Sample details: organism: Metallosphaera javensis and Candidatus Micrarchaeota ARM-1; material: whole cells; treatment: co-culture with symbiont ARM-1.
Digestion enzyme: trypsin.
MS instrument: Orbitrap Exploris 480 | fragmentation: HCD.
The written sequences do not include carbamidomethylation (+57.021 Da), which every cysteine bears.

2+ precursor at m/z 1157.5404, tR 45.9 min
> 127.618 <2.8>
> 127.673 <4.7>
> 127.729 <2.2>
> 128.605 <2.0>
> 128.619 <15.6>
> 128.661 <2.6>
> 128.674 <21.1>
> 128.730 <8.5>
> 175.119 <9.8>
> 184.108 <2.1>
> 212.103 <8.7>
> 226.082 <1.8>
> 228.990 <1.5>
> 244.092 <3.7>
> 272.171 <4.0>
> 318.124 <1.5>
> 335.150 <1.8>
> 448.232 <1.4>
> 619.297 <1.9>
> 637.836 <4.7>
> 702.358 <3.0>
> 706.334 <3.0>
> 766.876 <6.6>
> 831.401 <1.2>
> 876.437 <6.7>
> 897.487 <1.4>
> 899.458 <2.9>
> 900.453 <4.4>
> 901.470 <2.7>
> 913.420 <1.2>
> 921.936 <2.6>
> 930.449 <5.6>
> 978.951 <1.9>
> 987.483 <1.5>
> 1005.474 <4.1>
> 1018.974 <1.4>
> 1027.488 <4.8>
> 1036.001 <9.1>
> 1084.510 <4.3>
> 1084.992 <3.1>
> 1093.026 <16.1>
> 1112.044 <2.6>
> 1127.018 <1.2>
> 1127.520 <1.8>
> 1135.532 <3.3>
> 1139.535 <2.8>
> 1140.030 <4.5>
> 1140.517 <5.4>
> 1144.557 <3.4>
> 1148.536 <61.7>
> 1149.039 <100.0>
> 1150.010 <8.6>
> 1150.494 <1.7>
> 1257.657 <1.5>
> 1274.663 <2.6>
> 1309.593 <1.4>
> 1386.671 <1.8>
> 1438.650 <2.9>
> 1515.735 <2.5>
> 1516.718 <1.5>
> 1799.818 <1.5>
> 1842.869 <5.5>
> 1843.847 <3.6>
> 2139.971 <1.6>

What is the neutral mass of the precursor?
Taking the proton mass 1.00728 off the m/z and then multiplying by 2 gives 2313.066 Da.

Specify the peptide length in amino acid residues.
A total of 20 residues.

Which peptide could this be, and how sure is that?
ENPNPTEEEIREGISGNLCR
How sure: very strong
Other candidates: none in contention

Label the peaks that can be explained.
1149.039 prec-NH3++, 1148.536 prec-H2O++, 1093.026 y(19)++, 175.119 y(1), 1036.001 y(18)++, 212.103 int(NP), 876.437 y(8), 766.876 y(13)++, 930.449 y(16)++, 1842.869 y(16)-NH3, 1027.488 y(18)-NH3++, 637.836 y(11)++, 1084.510 y(19)-NH3++, 1005.474 y(9), 244.092 b(2), 1144.557 y(10)-NH3, 702.358 y(12)++, 706.334 y(6), 1438.650 b(12), 1274.663 y(11), 921.936 y(16)-NH3++, 1515.735 y(13)-NH3, 184.108 int(NP-CO), 978.951 y(17)-NH3++, 619.297 y(5), 1386.671 y(12)-NH3, 226.082 b(2)-H2O, 335.150 y(2), 2139.971 b(19), 987.483 y(17)++, 318.124 y(2)-NH3, 1257.657 y(11)-NH3, 448.232 y(3), 1309.593 b(11), 831.401 y(14)++

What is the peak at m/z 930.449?
That peak, m/z 930.449, is y(16)++: the last 16 residues (PTEEEIREGISGNLCR), charge 2+.

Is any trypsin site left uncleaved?
1: after R11.

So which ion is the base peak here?
At m/z 1149.039: prec-NH3++, corresponding to the whole peptide after loss of ammonia.

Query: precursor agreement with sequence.
The theoretical value, m/z 1157.5400, yields a relative error of +0.3 ppm.